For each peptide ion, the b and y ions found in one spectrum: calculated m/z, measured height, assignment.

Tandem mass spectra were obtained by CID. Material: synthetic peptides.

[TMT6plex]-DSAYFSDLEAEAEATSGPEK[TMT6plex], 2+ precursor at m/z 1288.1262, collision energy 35
376.276 6 y1
432.229 6 b2
503.266 15 b3
505.318 1 y2
602.371 16 y3
659.393 28 y4
666.330 26 b4
746.425 27 y5
813.398 23 b5
847.472 28 y6
900.430 15 b6
918.509 40 y7
1015.457 100 b7
1047.552 19 y8
1118.589 44 y9
1128.541 26 b8
1247.632 24 y10
1257.584 49 b9
1318.669 35 y11
1328.621 21 b10
1447.711 19 y12
1457.663 39 b11
1528.700 18 b12
1560.795 50 y13
1657.743 28 b13
1675.822 10 y14
1728.780 15 b14
1762.854 17 y15
1829.828 8 b15
1909.923 11 y16
1916.860 4 b16
1973.881 5 b17

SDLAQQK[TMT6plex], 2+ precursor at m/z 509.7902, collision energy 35
203.066 2 b2
316.150 52 b3
352.219 25 y4++
376.276 100 y1
387.187 47 b4
408.761 61 y5++
466.274 16 y6++
504.334 82 y2
515.246 3 b5
632.393 65 y3
643.305 48 b6
703.430 23 y4
816.514 1 y5

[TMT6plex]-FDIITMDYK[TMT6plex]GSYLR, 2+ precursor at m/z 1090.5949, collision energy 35
377.239 5 b1
451.266 3 y3
492.266 56 b2
538.298 2 y4
558.324 12 y7++
595.320 5 y5
605.350 25 b3
615.838 2 y8++
681.358 1 y9++
718.434 27 b4
731.882 3 y10++
788.424 7 y11++
793.439 5 b9++
819.481 8 b5
821.949 2 b10++
844.966 53 y12++
865.465 6 b11++
902.479 9 y13++
946.997 13 b12++
950.522 4 b6
952.578 9 y6
1003.539 12 b13++
1065.549 73 b7
1115.641 100 y7
1228.612 3 b8
1230.668 16 y8
1361.708 13 y9
1462.756 28 y10
1575.840 17 y11
1585.870 4 b9
1642.891 2 b10
1688.924 21 y12
1729.923 1 b11
1803.951 3 y13
1892.987 2 b12